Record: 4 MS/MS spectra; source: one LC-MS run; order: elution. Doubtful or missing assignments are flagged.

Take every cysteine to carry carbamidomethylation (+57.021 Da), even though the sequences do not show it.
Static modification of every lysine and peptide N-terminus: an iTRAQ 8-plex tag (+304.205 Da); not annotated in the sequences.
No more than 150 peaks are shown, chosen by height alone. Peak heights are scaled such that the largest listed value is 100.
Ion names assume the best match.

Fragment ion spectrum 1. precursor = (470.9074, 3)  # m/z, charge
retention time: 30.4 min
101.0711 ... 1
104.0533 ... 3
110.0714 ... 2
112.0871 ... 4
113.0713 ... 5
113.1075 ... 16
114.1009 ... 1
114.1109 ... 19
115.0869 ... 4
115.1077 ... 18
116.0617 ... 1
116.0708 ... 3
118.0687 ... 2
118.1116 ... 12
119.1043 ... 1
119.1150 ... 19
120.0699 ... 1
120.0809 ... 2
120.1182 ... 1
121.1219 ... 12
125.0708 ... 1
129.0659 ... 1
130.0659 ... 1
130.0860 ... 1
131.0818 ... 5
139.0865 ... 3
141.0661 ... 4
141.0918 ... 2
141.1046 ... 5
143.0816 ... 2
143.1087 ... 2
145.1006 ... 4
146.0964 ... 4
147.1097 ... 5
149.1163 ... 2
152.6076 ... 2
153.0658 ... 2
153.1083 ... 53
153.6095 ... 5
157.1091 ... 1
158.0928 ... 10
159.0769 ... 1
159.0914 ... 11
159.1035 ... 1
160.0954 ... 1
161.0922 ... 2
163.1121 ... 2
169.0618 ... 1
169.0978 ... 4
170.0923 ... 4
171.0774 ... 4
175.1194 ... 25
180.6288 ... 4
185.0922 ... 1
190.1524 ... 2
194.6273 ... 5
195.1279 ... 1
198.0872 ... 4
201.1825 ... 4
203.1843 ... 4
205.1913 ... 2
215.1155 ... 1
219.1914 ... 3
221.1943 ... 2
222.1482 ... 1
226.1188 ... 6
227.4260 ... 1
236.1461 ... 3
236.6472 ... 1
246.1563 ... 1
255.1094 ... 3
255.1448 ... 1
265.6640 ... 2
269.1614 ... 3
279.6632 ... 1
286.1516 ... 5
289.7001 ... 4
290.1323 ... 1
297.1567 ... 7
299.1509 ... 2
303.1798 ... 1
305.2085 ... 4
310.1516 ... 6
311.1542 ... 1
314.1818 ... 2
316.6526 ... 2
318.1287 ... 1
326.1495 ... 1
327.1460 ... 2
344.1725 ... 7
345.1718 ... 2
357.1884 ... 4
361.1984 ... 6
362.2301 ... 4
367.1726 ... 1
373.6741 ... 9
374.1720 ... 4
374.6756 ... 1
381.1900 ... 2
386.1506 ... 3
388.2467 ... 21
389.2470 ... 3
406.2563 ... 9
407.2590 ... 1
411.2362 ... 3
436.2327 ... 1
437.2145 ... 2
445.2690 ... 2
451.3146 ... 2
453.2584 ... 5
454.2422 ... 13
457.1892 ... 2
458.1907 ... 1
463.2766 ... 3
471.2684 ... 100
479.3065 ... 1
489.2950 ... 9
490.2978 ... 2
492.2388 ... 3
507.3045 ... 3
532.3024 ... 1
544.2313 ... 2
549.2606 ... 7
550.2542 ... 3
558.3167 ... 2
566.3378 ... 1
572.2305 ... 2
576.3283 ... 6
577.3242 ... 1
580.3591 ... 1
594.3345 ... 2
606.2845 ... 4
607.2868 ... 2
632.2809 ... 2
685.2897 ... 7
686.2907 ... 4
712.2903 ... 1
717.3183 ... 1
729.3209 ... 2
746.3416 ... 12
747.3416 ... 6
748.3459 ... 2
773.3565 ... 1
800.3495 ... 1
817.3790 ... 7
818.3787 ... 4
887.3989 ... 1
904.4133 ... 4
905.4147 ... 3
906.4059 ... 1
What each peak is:
m/z 175.1194: y1
m/z 361.1984: y2
m/z 492.2388: y3
m/z 549.2606: y4
m/z 606.2845: y5
m/z 746.3416: y7
m/z 373.6741: y7 2+
m/z 817.3790: y8
m/z 904.4133: y9
m/z 406.2563: b1
m/z 507.3045: b2
m/z 594.3345: b3
m/z 157.1091: y1-H2O
m/z 158.0928: y1-NH3
m/z 344.1725: y2-NH3
m/z 729.3209: y7-NH3
m/z 800.3495: y8-NH3
m/z 489.2950: b2-H2O
m/z 576.3283: b3-H2O
m/z 198.0872: internal GT(-h2o)G
m/z 255.1094: internal GT(-h2o)GG
m/z 104.0533: M immonium
m/z 112.0871: R-NH3 immonium
m/z 159.0914: W immonium
m/z 113.1075: reporter
m/z 114.1109: reporter
m/z 115.1077: reporter
m/z 118.1116: reporter
m/z 119.1043: reporter
m/z 119.1150: reporter
m/z 120.1182: reporter
m/z 121.1219: reporter
m/z 160.0954: W immonium M+1
m/z 374.1720: y7 2+ M+1
m/z 374.6756: y7 2+ M+2
m/z 407.2590: b1 M+1
m/z 490.2978: b2-H2O M+1
m/z 607.2868: y5 M+1
m/z 747.3416: y7 M+1
m/z 748.3459: y7 M+2
m/z 818.3787: y8 M+1
m/z 905.4147: y9 M+1
Likeliest peptide: TTSAGT(-h2o)GGMWR
Match probability: 0.85
Modified residues: dehydration on T6; Theoretical neutral mass: 1409.7028 Da; Error: -1.7 ppm; Matched intensity: 39%; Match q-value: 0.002; Protein match: Protein transport protein Sec61 subunit beta (SEC61B, A0A452G3B2)

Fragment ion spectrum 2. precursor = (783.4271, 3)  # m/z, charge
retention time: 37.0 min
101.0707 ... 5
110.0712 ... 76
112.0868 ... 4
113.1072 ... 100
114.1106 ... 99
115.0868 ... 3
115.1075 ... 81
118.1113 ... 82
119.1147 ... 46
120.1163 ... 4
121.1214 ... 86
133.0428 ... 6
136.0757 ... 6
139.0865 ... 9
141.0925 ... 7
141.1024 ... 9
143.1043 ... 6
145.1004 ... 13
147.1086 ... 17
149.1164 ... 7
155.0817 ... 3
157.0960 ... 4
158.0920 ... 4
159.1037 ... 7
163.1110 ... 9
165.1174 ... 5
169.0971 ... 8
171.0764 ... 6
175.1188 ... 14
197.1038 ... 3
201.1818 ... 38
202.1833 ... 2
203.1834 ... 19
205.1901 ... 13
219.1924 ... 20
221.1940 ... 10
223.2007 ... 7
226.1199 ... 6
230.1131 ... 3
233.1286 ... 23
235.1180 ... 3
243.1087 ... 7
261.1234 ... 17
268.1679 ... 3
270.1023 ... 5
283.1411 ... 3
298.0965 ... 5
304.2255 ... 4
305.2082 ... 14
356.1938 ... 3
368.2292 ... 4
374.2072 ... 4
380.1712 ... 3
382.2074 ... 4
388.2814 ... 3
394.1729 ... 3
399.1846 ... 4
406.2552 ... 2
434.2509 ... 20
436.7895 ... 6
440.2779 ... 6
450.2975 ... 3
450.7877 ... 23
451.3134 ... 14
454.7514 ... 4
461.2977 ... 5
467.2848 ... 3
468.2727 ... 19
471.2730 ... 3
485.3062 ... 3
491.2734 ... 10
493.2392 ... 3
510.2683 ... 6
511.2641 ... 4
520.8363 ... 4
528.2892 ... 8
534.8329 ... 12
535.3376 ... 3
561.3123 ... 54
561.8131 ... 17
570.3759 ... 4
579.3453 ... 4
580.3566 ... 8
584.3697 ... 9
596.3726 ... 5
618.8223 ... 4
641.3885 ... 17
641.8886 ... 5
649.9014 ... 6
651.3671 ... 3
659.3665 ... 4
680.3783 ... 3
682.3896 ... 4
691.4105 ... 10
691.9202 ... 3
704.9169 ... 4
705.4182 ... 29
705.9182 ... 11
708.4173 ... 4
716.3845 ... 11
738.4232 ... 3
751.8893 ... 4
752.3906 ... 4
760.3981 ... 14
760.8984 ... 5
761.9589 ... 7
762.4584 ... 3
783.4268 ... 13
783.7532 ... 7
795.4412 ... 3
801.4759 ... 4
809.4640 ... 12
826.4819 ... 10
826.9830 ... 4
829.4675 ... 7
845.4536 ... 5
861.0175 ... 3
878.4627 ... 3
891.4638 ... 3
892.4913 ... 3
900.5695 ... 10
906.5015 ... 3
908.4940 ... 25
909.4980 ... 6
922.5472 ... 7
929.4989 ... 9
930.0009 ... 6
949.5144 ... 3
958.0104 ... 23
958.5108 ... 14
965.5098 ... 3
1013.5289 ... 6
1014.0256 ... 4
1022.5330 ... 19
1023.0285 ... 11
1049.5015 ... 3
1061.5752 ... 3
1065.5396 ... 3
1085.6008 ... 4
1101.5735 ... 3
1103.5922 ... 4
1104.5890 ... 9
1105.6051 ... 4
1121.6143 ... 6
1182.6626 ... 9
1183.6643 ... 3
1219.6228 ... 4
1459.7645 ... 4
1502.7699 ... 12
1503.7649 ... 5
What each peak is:
m/z 175.1188: y1
m/z 374.2072: y4
m/z 471.2730: y5
m/z 528.2892: y6
m/z 738.4232: y8
m/z 795.4412: y9
m/z 908.4940: y10
m/z 454.7514: y10 2+
m/z 1121.6143: y12
m/z 561.3123: y12 2+
m/z 618.8223: y13 2+
m/z 760.3981: y16 2+
m/z 845.4536: y18 2+
m/z 929.4989: y20 2+
m/z 958.0104: y21 2+
m/z 434.2509: b1
m/z 491.2734: b2
m/z 659.3665: b4
m/z 716.3845: b5
m/z 829.4675: b6
m/z 158.0920: y1-NH3
m/z 511.2641: y6-NH3
m/z 891.4638: y10-NH3
m/z 1104.5890: y12-NH3
m/z 1219.6228: y13-NH3
m/z 1502.7699: y16-NH3
m/z 751.8893: y16-NH3 2+
m/z 406.2552: a1
m/z 801.4759: a6
m/z 783.4268: precursor 3+
m/z 226.1199: internal GPA
m/z 283.1411: internal GPAG
m/z 399.1846: internal P(ox)GID
m/z 112.0868: R-NH3 immonium
m/z 113.1072: reporter
m/z 114.1106: reporter
m/z 115.1075: reporter
m/z 118.1113: reporter
m/z 119.1147: reporter
m/z 120.1163: reporter
m/z 121.1214: reporter
m/z 561.8131: y12 2+ M+1
m/z 752.3906: y16-NH3 2+ M+1
m/z 760.8984: y16 2+ M+1
m/z 909.4980: y10 M+1
m/z 930.0009: y20 2+ M+1
m/z 958.5108: y21 2+ M+1
m/z 1503.7649: y16-NH3 M+1
Likeliest peptide: EGPAGLP(ox)GIDGRP(ox)GPIGPAGAR
Match probability: 0.70

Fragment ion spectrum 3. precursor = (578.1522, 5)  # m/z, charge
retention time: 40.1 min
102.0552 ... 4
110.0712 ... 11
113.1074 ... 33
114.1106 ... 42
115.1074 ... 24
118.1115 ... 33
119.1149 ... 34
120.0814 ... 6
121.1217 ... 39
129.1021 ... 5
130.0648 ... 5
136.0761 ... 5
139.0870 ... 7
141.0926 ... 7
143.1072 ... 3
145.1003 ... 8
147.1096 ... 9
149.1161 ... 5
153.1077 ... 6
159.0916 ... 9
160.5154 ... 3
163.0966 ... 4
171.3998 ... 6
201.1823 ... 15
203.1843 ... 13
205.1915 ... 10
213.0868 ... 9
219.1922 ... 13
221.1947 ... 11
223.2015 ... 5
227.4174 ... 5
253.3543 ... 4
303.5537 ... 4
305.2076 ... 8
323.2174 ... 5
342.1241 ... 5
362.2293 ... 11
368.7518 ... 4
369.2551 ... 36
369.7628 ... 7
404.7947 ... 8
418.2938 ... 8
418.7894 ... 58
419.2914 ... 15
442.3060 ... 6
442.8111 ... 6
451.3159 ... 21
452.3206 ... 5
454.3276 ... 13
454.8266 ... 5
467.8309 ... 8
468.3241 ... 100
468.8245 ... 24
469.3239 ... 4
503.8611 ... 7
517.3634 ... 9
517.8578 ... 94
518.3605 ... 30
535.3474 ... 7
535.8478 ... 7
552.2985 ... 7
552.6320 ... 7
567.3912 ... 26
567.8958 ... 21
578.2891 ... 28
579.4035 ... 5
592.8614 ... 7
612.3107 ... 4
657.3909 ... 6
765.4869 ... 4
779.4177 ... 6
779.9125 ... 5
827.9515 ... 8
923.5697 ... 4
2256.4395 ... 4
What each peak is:
m/z 451.3159: y1
m/z 442.3060: y2 2+
m/z 535.3474: y3 2+
m/z 592.8614: y4 2+
m/z 657.3909: y5 2+
m/z 779.4177: y7 2+
m/z 827.9515: y8 2+
m/z 552.2985: y8 3+
m/z 369.2551: b1 2+
m/z 418.7894: b2 2+
m/z 468.3241: b3 2+
m/z 517.8578: b4 2+
m/z 567.3912: b5 2+
m/z 213.0868: internal PN(deam)
m/z 342.1241: internal PN(deam)E
m/z 102.0552: E immonium
m/z 159.0916: W immonium
m/z 305.2076: cleaved tag
m/z 113.1074: reporter
m/z 114.1106: reporter
m/z 115.1074: reporter
m/z 118.1115: reporter
m/z 119.1149: reporter
m/z 121.1217: reporter
m/z 419.2914: b2 2+ M+1
m/z 442.8111: y2 2+ M+1
m/z 452.3206: y1 M+1
m/z 468.8245: b3 2+ M+1
m/z 469.3239: b3 2+ M+2
m/z 518.3605: b4 2+ M+1
m/z 535.8478: y3 2+ M+1
m/z 552.6320: y8 3+ M+1
m/z 567.8958: b5 2+ M+1
m/z 779.9125: y7 2+ M+1
Likeliest peptide: KVVVVVPN(deam)EEDWKK
Match probability: 0.90
Modified residues: deamidation on N8; Theoretical neutral mass: 2885.7301 Da; Error: -1.9 ppm; Matched intensity: 71%

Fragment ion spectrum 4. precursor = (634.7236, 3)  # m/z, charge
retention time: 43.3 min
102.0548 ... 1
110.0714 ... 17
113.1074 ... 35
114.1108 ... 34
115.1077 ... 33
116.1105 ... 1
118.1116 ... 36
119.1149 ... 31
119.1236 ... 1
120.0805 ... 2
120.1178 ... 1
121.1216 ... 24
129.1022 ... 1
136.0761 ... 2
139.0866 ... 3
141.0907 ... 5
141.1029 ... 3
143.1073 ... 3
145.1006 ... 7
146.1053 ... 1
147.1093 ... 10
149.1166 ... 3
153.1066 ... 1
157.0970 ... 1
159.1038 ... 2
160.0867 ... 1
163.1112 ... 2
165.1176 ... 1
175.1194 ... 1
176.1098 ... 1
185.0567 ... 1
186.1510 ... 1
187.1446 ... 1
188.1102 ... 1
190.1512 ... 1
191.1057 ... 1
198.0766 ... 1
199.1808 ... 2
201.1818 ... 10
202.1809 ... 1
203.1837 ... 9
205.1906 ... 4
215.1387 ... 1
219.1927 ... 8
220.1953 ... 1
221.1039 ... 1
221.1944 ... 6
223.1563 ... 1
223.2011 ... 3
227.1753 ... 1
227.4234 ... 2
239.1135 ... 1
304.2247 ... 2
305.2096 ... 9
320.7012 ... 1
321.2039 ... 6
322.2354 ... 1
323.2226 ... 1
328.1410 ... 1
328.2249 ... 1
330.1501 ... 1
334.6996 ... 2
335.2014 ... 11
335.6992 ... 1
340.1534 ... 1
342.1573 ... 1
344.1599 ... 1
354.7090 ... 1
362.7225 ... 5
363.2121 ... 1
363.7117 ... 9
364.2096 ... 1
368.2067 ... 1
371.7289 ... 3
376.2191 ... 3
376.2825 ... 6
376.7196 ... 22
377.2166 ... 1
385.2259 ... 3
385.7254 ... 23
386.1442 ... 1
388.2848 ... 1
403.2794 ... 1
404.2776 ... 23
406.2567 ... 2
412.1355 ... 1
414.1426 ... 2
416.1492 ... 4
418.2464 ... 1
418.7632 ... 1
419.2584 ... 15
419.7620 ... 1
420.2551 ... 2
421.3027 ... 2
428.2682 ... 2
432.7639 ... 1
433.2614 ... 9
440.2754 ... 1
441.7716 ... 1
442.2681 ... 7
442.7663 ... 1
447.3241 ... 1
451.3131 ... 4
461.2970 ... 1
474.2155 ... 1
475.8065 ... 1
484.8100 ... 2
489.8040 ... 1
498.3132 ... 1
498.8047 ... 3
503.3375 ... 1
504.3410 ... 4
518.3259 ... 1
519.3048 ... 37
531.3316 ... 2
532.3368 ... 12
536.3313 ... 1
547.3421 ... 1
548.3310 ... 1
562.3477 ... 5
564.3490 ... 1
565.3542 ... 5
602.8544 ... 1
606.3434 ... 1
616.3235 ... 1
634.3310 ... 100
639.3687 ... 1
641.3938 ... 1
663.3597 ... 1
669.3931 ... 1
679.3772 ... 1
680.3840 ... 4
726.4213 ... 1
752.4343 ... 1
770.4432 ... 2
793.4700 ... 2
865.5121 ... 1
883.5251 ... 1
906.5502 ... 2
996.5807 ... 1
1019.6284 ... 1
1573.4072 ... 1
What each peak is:
m/z 451.3131: y1
m/z 565.3542: y2
m/z 680.3840: y3
m/z 793.4700: y4
m/z 906.5502: y5
m/z 1019.6284: y6
m/z 419.2584: b1
m/z 532.3368: b2
m/z 669.3931: b3
m/z 335.2014: b3 2+
m/z 770.4432: b4
m/z 385.7254: b4 2+
m/z 883.5251: b5
m/z 442.2681: b5 2+
m/z 498.8047: b6 2+
m/z 726.4213: b10 2+
m/z 548.3310: y2-NH3
m/z 663.3597: y3-NH3
m/z 752.4343: b4-H2O
m/z 376.7196: b4-H2O 2+
m/z 377.2166: b4-NH3 2+
m/z 865.5121: b5-H2O
m/z 433.2614: b5-H2O 2+
m/z 489.8040: b6-H2O 2+
m/z 504.3410: a2
m/z 641.3938: a3
m/z 110.0714: H immonium
m/z 305.2096: cleaved tag
m/z 113.1074: reporter
m/z 114.1108: reporter
m/z 115.1077: reporter
m/z 116.1105: reporter
m/z 118.1116: reporter
m/z 119.1149: reporter
m/z 120.1178: reporter
m/z 121.1216: reporter
m/z 442.7663: b5 2+ M+1
Likeliest peptide: NLHTLILIN(deam)NK
Match probability: 0.99
Modified residues: deamidation on N9; Theoretical neutral mass: 1901.1560 Da; Error: -3.7 ppm; Matched intensity: 50%; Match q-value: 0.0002

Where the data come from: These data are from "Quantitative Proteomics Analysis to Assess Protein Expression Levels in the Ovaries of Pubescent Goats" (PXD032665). The sample under study is from Capra hircus. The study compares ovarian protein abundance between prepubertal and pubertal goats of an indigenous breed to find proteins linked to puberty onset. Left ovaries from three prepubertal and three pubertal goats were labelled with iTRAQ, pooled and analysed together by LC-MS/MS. Recorded for this sample: strain: Anhui white goat; material: ovary; itraq mix: prepubertal and pubertal ovaries. Proteins were digested with trypsin. Instrument: Q Exactive HF.